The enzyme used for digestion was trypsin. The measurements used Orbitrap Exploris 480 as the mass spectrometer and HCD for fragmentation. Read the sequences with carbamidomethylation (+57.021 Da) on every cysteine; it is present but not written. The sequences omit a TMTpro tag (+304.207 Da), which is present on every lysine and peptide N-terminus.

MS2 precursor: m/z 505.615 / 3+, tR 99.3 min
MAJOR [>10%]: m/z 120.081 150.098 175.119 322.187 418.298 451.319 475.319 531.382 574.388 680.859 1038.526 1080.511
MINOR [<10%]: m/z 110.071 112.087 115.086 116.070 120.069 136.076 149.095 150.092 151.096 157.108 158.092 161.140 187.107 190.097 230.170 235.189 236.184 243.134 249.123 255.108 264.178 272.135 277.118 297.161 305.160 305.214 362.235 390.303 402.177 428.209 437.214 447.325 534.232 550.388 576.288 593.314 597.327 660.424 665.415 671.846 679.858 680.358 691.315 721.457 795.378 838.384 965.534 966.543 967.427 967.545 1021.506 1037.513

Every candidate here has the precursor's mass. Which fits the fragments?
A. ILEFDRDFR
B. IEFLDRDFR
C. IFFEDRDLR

Choose A, ILEFDRDFR.

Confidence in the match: very strong, 99%
Peak labels:
- 175.119: y1
- 322.187: y2
- 437.214: y3
- 593.314: y4
- 297.161: y4(2+)
- 428.209: y6(2+)
- 418.298: b1
- 531.382: b2
- 660.424: b3
- 597.327: b7(2+)
- 157.108: y1-18
- 158.092: y1-17
- 305.160: y2-17
- 576.288: y4-17
- 691.315: y5-17
- 838.384: y6-17
- 967.427: y7-17
- 1080.511: y8-17
- 390.303: a1
- 243.134: int LE
- 249.123: int EF-28
- 272.135: int DR
- 277.118: int EF
- 534.232: int FDRD
- 112.087: imm R-17
- 120.081: imm F
- 305.214: whole tag